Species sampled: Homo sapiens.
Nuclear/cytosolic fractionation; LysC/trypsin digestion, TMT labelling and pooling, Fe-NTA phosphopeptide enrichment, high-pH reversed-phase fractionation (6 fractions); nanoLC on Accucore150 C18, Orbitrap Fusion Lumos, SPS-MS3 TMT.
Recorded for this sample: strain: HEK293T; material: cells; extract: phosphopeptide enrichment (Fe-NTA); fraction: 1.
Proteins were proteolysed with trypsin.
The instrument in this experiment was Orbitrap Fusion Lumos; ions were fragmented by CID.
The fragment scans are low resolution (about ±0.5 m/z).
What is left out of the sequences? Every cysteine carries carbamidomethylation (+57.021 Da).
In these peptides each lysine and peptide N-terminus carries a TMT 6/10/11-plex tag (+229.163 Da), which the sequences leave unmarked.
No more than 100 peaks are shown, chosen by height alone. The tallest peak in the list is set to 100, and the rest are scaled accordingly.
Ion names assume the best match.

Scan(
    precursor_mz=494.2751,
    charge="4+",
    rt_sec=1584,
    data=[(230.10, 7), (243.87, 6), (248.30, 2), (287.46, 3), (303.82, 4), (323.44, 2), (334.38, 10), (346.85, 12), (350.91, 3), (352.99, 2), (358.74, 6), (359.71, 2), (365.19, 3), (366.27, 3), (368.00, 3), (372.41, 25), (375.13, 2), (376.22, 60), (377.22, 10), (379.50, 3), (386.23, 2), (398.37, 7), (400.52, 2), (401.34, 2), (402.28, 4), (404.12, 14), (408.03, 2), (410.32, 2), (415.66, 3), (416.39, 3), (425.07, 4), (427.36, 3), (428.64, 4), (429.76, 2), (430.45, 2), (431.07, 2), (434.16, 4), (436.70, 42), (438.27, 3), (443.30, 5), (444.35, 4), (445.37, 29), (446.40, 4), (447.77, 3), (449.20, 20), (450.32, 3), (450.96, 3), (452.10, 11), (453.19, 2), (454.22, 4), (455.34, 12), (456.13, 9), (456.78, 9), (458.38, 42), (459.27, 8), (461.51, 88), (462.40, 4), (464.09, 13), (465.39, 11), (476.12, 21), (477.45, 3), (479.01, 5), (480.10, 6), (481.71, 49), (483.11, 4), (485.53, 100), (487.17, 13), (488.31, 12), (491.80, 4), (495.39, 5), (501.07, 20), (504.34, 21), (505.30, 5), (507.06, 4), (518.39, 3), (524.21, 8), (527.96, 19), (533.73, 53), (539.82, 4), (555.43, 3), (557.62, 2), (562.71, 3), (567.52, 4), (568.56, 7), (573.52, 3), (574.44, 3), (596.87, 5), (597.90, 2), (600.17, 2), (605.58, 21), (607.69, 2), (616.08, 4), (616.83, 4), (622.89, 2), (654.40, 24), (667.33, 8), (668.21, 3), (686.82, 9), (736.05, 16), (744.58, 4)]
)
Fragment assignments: [(334.38, "y3^2+"), (372.41, "b2^2+"), (376.22, "y1"), (377.22, "y1 13C"), (436.70, "b7^3+"), (455.34, "b4-H3PO4^2+"), (458.38, "b8-H3PO4^3+"), (504.34, "y2"), (505.30, "y2 13C"), (533.73, "b9^3+"), (605.58, "b7-H3PO4^2+"), (654.40, "b7^2+"), (667.33, "y3"), (668.21, "y3 13C"), (686.82, "b8-H3PO4^2+"), (736.05, "b8^2+")]
Peptide: KRPS[Phospho]EGNYQK, confident, 98%
Monoisotopic mass: 1973.0704 Da
Cleavages seen: 4 of 9
Precursor neutral mass: 1973.071 Da
Residues whose order the peaks leave open: K1-R2, P3-N7